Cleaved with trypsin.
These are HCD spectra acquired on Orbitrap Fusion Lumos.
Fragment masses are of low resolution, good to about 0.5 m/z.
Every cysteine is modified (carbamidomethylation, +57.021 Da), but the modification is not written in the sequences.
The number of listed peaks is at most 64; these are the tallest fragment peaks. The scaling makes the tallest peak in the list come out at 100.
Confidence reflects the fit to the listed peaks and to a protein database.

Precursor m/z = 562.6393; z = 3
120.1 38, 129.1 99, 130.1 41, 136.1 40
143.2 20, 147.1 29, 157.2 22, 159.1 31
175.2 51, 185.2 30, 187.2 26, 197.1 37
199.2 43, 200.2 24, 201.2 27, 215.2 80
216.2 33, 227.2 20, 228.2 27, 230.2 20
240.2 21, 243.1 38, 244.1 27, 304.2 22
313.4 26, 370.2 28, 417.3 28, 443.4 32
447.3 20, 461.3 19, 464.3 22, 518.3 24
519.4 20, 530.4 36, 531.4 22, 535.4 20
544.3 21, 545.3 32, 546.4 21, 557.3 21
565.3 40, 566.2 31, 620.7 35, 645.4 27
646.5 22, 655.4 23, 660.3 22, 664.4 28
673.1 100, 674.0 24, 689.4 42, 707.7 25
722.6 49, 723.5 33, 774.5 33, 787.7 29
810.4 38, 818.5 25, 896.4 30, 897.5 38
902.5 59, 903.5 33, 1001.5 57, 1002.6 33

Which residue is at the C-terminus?
R, arginine.

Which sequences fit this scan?
ELVSQKVQEDLLER [99%]

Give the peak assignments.
673.1  y11++
215.2  a2
902.5  y7
1001.5  y8
175.2  y1
722.6  y12++
565.3  y9++
243.1  b2
530.4  y4
903.5  y7 isotope
1002.6  y8 isotope
774.5  y6
417.3  y3
645.4  y5
157.2  y1-H2O
304.2  y2
557.3  b5